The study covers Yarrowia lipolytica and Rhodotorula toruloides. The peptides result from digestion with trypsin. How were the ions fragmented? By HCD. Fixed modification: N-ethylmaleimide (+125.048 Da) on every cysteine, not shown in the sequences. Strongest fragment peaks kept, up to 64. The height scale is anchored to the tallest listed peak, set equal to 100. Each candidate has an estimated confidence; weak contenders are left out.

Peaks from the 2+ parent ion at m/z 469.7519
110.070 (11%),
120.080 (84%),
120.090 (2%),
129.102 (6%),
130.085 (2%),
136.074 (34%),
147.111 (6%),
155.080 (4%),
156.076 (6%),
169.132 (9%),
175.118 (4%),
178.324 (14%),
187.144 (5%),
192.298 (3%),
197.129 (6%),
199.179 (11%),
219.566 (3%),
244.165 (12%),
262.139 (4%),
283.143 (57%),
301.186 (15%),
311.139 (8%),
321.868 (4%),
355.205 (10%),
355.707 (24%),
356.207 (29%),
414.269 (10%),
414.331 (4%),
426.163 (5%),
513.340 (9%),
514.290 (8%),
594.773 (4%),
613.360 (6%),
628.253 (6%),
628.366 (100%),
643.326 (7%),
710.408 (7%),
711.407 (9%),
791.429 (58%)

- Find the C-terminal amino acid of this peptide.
  Residue: lysine (K).

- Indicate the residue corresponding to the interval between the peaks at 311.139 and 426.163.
  The gap comes to 115.024. The residue that fits is aspartate (D), residue mass 115.027.

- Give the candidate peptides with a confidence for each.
  1) FYDVLGPK [99%]

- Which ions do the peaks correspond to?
  120.08 -> imm(F), 129.10 -> y1-H2O, 130.09 -> y1-NH3, 136.07 -> imm(Y), 147.11 -> y1, 155.08 -> internal GP, 244.17 -> y2, 283.14 -> a2, 301.19 -> y3, 311.14 -> b2, 414.27 -> y4, 426.16 -> b3, 513.34 -> y5, 628.37 -> y6, 791.43 -> y7

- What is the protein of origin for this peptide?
  FGENESH: predicted gene_7.362 protein (FGENESH: predicted gene_7.362, A0A0K3CLN0, Rhodotorula toruloides), residues 94 to 101 (shared; other genes: 2).